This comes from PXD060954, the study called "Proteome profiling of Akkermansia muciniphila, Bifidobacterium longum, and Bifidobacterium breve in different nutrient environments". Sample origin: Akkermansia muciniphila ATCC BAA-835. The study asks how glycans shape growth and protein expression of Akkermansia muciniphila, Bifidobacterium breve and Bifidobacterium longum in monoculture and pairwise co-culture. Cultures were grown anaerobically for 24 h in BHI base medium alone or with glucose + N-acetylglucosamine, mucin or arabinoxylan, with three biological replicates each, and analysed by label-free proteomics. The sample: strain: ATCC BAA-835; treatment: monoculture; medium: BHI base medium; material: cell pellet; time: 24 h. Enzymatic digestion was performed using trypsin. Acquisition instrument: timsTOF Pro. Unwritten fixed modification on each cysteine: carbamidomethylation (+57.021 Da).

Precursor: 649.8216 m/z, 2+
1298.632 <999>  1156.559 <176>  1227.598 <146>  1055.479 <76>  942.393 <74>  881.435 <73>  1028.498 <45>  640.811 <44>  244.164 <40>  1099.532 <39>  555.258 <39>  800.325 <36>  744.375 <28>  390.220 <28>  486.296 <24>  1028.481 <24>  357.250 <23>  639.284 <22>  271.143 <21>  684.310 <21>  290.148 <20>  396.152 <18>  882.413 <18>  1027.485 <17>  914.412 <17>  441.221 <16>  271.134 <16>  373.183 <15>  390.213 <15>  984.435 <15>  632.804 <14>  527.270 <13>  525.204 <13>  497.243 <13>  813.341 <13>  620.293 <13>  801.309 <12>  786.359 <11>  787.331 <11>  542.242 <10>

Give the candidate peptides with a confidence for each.
AAGAFHEEELPK
Certainty: high

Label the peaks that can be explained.
m/z 244.164: y2
m/z 357.250: y3
m/z 486.296: y4
m/z 744.375: y6
m/z 881.435: y7
m/z 441.221: y7^2
m/z 1028.498: y8
m/z 1099.532: y9
m/z 1156.559: y10
m/z 1227.598: y11
m/z 271.143: b4
m/z 555.258: b6
m/z 684.310: b7
m/z 813.341: b8
m/z 942.393: b9
m/z 1055.479: b10
m/z 527.270: a6
m/z 1027.485: a10
m/z 640.811: precursor-H2O^2
m/z 1298.632: precursor
m/z 396.152: internal HEE

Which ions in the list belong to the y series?
y2, y3, y4, y6, y7, y8, y9, y10 and y11.

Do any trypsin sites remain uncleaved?
None present.

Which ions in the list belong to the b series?
b4, b6, b7, b8, b9 and b10.

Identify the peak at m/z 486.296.
The ion observed at m/z 486.296 is y4. It represents the last 4 residues (ELPK), charge 1+.